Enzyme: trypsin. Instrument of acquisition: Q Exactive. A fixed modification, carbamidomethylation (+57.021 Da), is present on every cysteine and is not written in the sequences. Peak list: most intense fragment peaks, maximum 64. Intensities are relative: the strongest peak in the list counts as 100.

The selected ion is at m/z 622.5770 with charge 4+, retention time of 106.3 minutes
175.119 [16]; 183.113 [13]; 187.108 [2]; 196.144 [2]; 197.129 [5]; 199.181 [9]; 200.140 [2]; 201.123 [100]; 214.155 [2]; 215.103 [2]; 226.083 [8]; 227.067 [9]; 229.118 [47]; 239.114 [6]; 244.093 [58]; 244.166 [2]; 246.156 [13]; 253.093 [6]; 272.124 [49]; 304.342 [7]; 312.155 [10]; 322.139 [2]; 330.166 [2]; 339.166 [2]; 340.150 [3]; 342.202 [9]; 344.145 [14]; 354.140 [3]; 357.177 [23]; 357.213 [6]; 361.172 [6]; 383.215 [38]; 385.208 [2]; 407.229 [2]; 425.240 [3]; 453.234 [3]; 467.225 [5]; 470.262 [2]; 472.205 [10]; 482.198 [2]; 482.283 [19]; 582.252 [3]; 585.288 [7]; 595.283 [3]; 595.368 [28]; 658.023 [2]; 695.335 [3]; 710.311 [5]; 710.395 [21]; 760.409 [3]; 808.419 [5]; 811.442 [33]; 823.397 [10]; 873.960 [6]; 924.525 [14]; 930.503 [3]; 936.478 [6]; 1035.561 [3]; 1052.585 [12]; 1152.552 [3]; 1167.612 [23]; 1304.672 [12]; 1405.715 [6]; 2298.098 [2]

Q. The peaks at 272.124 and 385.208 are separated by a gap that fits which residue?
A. The observed gap, 113.084, agrees with the residue mass of leucine or isoleucine (L/I), 113.084.

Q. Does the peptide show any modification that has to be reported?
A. The answer is no.

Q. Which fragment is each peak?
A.
175.12 y1
187.11 int. VD-CO
201.12 int. DL-CO
215.10 int. VD
229.12 int. DL
239.11 int. TH
244.09 int. DQ
246.16 y2
253.09 int. HD
272.12 b3
312.16 int. DLT-H2O
330.17 int. DLT
342.20 int. LLD
344.15 int. DLD
354.14 int. THD
357.18 int. LDQ
357.21 a4
383.22 y3
385.21 b4
467.23 int. DLTH
470.26 int. LDQL
472.21 int. DLDQ
482.20 int. THDQ
482.28 y4
595.37 y5
710.40 y6
808.42 y14-H2O²⁺
811.44 y7
873.96 y15²⁺
924.53 y8
930.50 y16²⁺
1035.56 y9-NH3
1052.59 y9
1167.61 y10
1304.67 y11
1405.72 y12

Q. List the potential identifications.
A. {"GVDLDQLLDLTHDQLTDLVHAR": "99%"}

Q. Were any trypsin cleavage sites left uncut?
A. No site was missed.

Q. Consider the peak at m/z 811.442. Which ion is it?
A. Ion: y7. m/z: 811.442. Corresponds to the last 7 residues (TDLVHAR), charge 1+.

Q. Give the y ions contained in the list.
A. y1, y2, y3, y4, y5, y6, y7, y8, y9, y10, y11, y12, y15 and y16.

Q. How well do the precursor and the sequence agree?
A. Against the calculated m/z of 622.5764, the error is +1.0 ppm.